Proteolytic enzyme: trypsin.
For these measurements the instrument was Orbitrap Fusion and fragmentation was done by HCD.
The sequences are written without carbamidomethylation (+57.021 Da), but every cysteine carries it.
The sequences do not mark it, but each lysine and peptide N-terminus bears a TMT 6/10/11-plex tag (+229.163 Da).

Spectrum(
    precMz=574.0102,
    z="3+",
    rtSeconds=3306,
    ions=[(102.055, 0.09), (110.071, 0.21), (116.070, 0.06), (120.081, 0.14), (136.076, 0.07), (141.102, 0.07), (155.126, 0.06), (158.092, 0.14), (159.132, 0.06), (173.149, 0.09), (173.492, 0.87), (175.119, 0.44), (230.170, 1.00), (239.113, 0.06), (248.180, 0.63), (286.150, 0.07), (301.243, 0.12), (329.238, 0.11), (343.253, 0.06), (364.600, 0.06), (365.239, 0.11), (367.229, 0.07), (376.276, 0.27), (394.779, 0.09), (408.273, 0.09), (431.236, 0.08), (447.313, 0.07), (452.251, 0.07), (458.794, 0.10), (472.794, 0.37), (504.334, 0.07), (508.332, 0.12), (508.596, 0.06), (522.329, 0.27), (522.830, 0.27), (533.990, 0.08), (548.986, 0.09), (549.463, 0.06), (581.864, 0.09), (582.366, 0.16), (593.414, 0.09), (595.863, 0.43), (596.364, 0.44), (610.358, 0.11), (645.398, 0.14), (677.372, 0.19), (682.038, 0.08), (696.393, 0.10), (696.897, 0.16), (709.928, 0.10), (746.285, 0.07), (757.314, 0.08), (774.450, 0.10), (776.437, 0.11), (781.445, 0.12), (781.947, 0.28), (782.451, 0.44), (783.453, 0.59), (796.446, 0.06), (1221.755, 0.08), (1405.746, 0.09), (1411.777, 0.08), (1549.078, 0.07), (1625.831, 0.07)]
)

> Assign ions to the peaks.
[(175.119, "y1"), (431.236, "y3"), (677.372, "y5"), (776.437, "y6"), (696.393, "y9++"), (329.238, "b1"), (408.273, "b3++"), (472.794, "b4++"), (522.329, "b5++"), (595.863, "b6++"), (645.398, "b7++"), (158.092, "y1-NH3"), (286.150, "y2-NH3"), (301.243, "a1"), (102.055, "Imm-E"), (120.081, "Imm-F"), (230.170, "cleaved tag"), (522.830, "b5++ isotope"), (596.364, "b6++ isotope"), (696.897, "y9++ isotope")]

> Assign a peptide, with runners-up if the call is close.
VKEEVFVQQR
Chance of being right: 0.99